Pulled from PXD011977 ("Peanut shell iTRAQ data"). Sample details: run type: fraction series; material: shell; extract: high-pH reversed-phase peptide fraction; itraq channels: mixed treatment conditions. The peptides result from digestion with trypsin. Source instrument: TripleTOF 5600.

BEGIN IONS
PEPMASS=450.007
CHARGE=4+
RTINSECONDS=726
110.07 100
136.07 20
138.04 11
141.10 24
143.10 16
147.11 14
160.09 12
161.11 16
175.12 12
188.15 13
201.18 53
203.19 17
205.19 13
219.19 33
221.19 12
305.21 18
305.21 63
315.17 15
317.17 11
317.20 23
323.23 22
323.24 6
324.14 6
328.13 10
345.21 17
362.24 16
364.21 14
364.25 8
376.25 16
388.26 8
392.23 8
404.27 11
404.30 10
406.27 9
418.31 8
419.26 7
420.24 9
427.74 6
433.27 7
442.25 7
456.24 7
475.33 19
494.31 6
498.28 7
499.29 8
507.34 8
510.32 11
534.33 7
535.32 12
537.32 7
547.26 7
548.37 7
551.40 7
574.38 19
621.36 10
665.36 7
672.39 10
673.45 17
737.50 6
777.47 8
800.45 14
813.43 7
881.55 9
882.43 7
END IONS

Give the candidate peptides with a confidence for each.
[+304.2054]-VMHQFYHVK[+304.2054] [fairly confident, 90%]

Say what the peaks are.
110.07 imm H; 305.21 tag ion; 136.07 imm Y; 800.45 b4; 535.32 b2; 404.27 b1; 672.39 b3; 499.29 y5++

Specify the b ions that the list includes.
b1, b2, b3 and b4.

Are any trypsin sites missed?
No.

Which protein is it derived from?
Uncharacterized protein (Ahy_B09g098720, A0A444XRW2), residues 482 to 490.

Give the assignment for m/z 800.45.
m/z: 800.45 | Ion: b4 | Description: the first 4 residues (VMHQ), charge 1+